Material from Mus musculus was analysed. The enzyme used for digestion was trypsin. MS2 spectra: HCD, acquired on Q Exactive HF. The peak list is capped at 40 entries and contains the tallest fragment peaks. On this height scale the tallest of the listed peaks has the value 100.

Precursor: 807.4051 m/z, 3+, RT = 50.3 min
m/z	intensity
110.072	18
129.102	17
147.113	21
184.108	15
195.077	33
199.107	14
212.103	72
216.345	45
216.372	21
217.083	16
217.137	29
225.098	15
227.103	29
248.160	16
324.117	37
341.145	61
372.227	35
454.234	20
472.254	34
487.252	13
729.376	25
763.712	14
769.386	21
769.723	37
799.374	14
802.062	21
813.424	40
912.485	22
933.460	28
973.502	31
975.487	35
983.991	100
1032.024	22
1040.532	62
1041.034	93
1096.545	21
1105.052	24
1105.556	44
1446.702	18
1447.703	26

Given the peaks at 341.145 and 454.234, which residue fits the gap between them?
The peaks are 113.089 apart, matching leucine or isoleucine (L/I) with residue mass 113.084.

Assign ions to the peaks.
983.991 [y17²⁺]; 212.103 [b2]; 1040.532 [y9]; 341.145 [b3]; 1105.556 [y19²⁺+i]; 813.424 [y7]; 324.117 [b3-NH3]; 769.723 [y20³⁺+i]; 975.487 [y17-NH3²⁺]; 472.254 [y4]; 195.077 [b2-NH3]; 227.103 [internal PE]; 933.460 [y16²⁺]; 1105.052 [y19²⁺]; 912.485 [y8]; 1032.024 [y18-NH3²⁺]; 769.386 [y20³⁺]; 147.113 [y1]; 1096.545 [y19-NH3²⁺]; 454.234 [b4]; 110.072 [immonium H]; 129.102 [y1-H2O]; 248.160 [y2]; 184.108 [a2]; 225.098 [internal SH]; 199.107 [internal PE-CO]

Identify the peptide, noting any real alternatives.
NPEITTNRFYGSQVNNISHTK
Posterior probability: 0.99
Could also be: n/a